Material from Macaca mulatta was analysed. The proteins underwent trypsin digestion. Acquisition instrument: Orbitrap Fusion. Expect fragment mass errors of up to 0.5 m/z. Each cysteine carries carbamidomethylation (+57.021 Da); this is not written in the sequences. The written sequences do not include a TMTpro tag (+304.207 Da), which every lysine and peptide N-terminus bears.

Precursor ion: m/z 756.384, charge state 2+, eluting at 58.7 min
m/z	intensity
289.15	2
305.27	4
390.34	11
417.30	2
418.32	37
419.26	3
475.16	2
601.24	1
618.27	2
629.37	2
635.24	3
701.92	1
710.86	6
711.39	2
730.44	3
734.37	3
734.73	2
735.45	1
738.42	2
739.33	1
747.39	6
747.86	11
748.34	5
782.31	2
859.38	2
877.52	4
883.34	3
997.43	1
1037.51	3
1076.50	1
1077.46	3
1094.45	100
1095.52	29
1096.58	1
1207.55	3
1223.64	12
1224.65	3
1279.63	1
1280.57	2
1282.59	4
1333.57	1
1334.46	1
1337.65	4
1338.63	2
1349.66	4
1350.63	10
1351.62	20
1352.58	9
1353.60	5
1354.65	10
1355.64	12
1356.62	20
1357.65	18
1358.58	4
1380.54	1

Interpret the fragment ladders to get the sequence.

Charge 2+ and m/z 756.384 put the neutral mass of the precursor at 1510.753 Da.

y ladder, starting at 19.018 for water plus a proton, read from the C-terminus:
y2 289.15: +270.13 = a gap that fits N + R (order open)
y(n) 635.24: +346.09 = a gap that fits C(+57.02) + W (order open)
y(n) 782.31: +147.07 = F
y(n) 883.34: +101.03 = T
y(n) 1094.45: +211.11 = a gap that fits N + P (order open)
Going from the last y ion to the whole peptide (MH+): 417.31 = L/I with the terminal +304.21

From the N-terminus, the b series, with one proton (1.007) as its origin:
b1 418.32: +417.31 = L/I with the terminal +304.21
b3 629.37: +211.05 = a gap that fits N + P (order open)
b4 730.44: +101.07 = T
b5 877.52: +147.08 = F
b6 1037.51: +159.99 = C(+57.02)
b(n) 1223.64: +186.13 = a gap that fits W, or A + D, or E + G, or S + V (order open)
b(n) 1337.65: +114.01 = N
The gap from the last b ion to the whole peptide (MH+, less water) is 156.10, which corresponds to R

Sequence with mass gaps: L[gap 211.05]TFC[gap 186.13]NR. I and L are not distinguished.

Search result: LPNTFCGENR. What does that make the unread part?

Gap 211.05 -> PN (211.096)
Gap 186.13 -> GE (186.064)
Total: 1510.752 Da calculated, 1510.753 Da from the precursor.

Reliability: 0.99
Interpreted peaks: 289.15 = y2, 635.24 = y5, 782.31 = y6, 883.34 = y7, 1094.45 = y9, 418.32 = b1, 629.37 = b3, 730.44 = b4, 877.52 = b5, 1037.51 = b6, 1223.64 = b8, 1337.65 = b9, 390.34 = a1, 747.39 = parent-H2O^2+, 419.26 = b1 M+1, 1095.52 = y9 M+1, 1224.65 = b8 M+1, 1338.63 = b9 M+1